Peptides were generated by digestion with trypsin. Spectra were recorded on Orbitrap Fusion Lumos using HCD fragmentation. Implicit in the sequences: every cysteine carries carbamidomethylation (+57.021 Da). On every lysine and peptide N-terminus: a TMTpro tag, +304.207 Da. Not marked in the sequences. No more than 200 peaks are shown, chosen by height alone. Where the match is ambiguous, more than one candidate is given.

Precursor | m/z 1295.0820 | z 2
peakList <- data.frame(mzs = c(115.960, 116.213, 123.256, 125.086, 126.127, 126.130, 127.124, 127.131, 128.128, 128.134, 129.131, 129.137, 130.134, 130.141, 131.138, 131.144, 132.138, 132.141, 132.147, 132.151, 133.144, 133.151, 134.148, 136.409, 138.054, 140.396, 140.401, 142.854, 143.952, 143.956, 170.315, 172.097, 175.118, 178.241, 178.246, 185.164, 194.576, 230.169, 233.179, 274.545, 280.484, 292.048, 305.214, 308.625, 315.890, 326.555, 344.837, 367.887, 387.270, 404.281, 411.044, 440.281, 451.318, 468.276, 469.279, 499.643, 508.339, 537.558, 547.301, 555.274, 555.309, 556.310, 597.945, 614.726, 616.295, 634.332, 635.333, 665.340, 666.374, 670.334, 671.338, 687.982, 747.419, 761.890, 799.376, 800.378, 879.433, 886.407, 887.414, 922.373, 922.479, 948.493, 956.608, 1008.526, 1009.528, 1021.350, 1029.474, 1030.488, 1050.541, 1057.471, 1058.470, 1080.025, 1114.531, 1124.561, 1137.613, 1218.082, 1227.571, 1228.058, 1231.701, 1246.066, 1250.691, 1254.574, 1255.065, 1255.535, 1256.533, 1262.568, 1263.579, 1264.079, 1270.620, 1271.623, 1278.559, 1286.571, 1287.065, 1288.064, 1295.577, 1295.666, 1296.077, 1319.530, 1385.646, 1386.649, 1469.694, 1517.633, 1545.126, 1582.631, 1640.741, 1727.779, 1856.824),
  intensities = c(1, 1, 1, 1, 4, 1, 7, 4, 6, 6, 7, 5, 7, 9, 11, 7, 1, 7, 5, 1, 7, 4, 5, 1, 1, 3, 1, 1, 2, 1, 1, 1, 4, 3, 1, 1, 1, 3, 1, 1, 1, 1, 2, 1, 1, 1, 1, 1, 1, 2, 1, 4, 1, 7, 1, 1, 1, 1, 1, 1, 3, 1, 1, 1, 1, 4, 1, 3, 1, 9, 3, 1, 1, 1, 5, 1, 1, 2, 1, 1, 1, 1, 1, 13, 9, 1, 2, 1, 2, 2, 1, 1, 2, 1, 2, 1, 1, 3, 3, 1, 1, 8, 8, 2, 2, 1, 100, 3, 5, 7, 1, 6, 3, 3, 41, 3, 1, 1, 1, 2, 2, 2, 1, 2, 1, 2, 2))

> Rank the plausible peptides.
YSDESGNM(ox)DFDNFISCLVR
Certainty: high

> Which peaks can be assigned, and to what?
126.127 → reporter ion
126.130 → reporter ion
127.124 → reporter ion
127.131 → reporter ion
128.128 → reporter ion
128.134 → reporter ion
129.131 → reporter ion
129.137 → reporter ion
130.134 → reporter ion
130.141 → reporter ion
131.138 → reporter ion
131.144 → reporter ion
132.138 → reporter ion
132.141 → reporter ion
132.147 → reporter ion
132.151 → reporter ion
133.144 → reporter ion
133.151 → reporter ion
134.148 → reporter ion
175.118 → y1
305.214 → intact tag
387.270 → y3
440.281 → a1
468.276 → b1
469.279 → b1 isotope
547.301 → y4
555.309 → b2
556.310 → b2 isotope
634.332 → y5
635.333 → y5 isotope
670.334 → b3
671.338 → b3 isotope
747.419 → y6
799.376 → b4
800.378 → b4 isotope
886.407 → b5
887.414 → b5 isotope
1008.526 → y8
1009.528 → y8 isotope
1029.474 → a7
1057.471 → b7
1058.470 → b7 isotope
1255.535 → b9-CH4SO
1256.533 → b9-CH4SO isotope
1270.620 → y10
1271.623 → y10 isotope
1286.571 → prec-NH3++
1287.065 → prec-NH3++ isotope
1319.530 → b9
1385.646 → y11
1386.649 → y11 isotope
1517.633 → b11-CH4SO